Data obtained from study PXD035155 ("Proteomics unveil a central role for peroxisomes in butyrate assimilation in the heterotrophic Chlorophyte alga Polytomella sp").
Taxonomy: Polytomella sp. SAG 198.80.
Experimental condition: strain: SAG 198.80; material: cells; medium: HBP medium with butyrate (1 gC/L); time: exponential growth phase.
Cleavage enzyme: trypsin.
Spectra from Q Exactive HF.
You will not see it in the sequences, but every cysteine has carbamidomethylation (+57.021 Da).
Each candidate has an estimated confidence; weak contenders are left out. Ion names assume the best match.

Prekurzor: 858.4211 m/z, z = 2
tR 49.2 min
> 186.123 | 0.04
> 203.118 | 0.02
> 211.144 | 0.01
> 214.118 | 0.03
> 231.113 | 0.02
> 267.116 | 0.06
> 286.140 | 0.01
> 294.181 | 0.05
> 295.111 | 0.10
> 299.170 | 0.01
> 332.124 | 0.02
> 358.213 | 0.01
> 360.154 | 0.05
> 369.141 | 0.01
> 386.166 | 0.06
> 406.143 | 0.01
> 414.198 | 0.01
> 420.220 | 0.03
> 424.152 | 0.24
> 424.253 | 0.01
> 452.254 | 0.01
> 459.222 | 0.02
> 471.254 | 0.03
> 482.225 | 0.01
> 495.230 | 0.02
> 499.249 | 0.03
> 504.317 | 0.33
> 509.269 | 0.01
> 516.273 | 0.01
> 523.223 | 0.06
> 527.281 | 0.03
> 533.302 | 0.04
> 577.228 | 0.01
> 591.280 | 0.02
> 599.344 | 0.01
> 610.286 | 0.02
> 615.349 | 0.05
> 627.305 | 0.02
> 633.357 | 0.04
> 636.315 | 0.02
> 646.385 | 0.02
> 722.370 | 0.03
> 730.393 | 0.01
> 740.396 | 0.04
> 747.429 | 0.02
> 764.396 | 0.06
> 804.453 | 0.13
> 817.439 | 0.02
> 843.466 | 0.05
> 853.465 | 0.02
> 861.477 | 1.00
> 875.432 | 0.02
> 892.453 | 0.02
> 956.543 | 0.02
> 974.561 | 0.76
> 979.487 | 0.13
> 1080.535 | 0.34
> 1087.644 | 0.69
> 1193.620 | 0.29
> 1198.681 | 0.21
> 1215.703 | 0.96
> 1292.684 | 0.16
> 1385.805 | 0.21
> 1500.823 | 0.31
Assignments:
y2	294.181
y4	504.317
y5	633.357
y6	764.396
y7	892.453
y8	979.487
y9	1080.535
y10	1193.620
y11	1292.684
b2	295.111
b3	424.152
b4	523.223
y5-H2O	615.349
y7-NH3	875.432
b2-CH4SO	231.113
b3-CH4SO	360.154
b3-H2O	406.143
b4-CH4SO	459.222
a2	267.116
internal-PLF	358.213
Peptide candidates:
1. M(ox)FEVLTSQMEPLFK (very strong)
Mods: oxidation on M1; Formula: C78H122N16O23S2; Calculated mass: 1714.8310 Da; Error: -2.0 ppm; Bonds covered: 10 of 13; Source protein: Plastid triose phosphate isomerase (A6XGS7); Residues the ladder does not order: M1-F2, P11-L12, F13-K14